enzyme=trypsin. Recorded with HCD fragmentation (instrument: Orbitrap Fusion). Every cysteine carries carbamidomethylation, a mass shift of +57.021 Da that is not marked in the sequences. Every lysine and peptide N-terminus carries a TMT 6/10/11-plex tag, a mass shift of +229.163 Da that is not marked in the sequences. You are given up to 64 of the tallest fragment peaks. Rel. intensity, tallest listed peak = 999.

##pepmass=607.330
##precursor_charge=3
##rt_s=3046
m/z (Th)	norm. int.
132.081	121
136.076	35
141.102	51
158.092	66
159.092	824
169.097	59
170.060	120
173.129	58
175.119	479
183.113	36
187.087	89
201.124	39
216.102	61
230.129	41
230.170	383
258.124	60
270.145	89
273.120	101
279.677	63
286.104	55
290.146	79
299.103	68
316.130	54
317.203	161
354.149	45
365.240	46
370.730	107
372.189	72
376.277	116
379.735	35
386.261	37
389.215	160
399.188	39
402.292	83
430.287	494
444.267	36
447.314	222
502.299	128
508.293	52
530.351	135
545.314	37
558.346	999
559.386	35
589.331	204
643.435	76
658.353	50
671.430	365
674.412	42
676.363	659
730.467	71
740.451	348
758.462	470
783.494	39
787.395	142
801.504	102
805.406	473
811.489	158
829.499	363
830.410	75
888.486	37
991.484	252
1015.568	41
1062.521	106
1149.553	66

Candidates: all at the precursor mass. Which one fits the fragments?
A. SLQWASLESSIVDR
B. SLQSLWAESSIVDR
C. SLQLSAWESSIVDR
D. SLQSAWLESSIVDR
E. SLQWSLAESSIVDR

Candidate C. The counts of b and y ions that match are 11 for A, 13 for B, 16 for C, 11 for D and 11 for E.

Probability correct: 0.99
What each peak is: 175.119 is y1 +R, 290.146 is y2 +D, 389.215 is y3 +V, 502.299 is y4 +I, 589.331 is y5 +S, 676.363 is y6 +S, 805.406 is y7 +E, 991.484 is y8 +W, 1062.521 is y9 +A, 1149.553 is y10 +S, 317.203 is b1 +S, 430.287 is b2 +L, 558.346 is b3 +Q, 671.430 is b4 +L, 758.462 is b5 +S, 829.499 is b6 +A, 158.092 is y1-NH3, 273.120 is y2-NH3, 372.189 is y3-NH3, 658.353 is y6-H2O, 787.395 is y7-H2O, 740.451 is b5-H2O, 811.489 is b6-H2O, 402.292 is a2, 530.351 is a3, 643.435 is a4, 730.467 is a5, 801.504 is a6, 173.129 is internal-LS-CO, 183.113 is internal-LS-H2O, 201.124 is internal-LS, 230.129 is internal-AW-CO, 258.124 is internal-AW, 316.130 is internal-WE, 159.092 is immonium W, 230.170 is intact tag